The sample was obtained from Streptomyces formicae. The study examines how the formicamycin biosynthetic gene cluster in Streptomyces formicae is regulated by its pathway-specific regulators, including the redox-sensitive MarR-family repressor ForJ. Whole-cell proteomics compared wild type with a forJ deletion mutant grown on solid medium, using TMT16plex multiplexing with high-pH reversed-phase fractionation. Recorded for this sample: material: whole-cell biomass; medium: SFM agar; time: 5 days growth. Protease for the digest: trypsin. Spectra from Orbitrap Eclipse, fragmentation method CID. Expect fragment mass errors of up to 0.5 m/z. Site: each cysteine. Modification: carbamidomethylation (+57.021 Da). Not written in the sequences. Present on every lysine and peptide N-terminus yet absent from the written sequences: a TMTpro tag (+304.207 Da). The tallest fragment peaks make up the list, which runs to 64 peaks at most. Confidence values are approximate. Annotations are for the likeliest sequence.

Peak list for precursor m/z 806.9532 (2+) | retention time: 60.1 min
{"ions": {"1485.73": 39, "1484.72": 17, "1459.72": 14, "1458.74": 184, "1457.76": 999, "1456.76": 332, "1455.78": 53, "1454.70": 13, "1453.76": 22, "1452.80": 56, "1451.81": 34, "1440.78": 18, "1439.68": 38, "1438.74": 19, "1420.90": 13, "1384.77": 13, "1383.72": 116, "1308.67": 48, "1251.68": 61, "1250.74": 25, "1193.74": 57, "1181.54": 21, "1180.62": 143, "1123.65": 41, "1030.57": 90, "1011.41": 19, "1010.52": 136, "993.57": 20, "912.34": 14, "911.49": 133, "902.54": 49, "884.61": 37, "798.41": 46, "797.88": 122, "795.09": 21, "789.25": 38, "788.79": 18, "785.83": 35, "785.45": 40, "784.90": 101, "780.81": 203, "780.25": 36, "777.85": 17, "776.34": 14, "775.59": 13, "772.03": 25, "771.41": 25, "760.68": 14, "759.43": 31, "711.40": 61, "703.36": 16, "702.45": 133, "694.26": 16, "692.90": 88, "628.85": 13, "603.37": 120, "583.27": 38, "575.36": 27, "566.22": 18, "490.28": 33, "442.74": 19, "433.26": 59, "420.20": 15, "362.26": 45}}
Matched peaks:
- 420.20: y4
- 583.27: y5
- 711.40: y6
- 911.49: y8
- 1010.52: y9
- 1123.65: y10
- 1180.62: y11
- 1251.68: y12
- 362.26: b1
- 433.26: b2
- 490.28: b3
- 603.37: b4
- 702.45: b5
- 902.54: b7
- 1030.57: b8
- 1193.74: b9
- 1250.74: b10
- 785.45: b6-H2O
- 884.61: b7-H2O
- 575.36: a4
- 797.88: precursor-H2O^2+
- 703.36: b5 iso1
- 912.34: y8 iso1
- 1011.41: y9 iso1
- 1181.54: y11 iso1
Peptide: GAGLVTVQYGSTR
Confidence in the match: firm
Runners-up: none close
PTMs: only the fixed ones; Calculated monoisotopic mass: 1611.8905 Da; Share of listed intensity explained: 35%; Bond coverage: 9 of 12; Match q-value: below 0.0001